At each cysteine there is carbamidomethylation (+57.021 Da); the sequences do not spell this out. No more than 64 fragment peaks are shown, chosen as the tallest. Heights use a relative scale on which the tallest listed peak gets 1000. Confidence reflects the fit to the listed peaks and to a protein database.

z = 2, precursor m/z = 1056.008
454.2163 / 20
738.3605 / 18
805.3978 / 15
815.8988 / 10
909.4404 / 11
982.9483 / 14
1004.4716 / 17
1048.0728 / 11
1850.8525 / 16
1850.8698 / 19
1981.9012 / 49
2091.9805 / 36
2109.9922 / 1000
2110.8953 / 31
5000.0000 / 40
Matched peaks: 454.2163 -> y3; 738.3605 -> y6; 1004.4716 -> y8; 1850.8525 -> y16; 1981.9012 -> y17; 805.3978 -> b7; 982.9483 -> y17-NH3^2+; 2109.9922 -> parent
Peptide candidates:
#1 KMLEAMTMAVHEGNIFCK selected as M+1 (0.90)
Share of listed intensity explained: 88%
Bonds covered: 6 of 17
Stretches of unproven order: L3-T7, M8-V10, H11-E12, G13-I15, F16-K18

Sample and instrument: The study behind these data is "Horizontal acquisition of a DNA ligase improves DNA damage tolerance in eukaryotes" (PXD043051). Derived from Adineta vaga. Experimental condition: material: whole animal soluble protein extract. Peptides were generated by digestion with trypsin. Measurements were performed with timsTOF Pro as the instrument.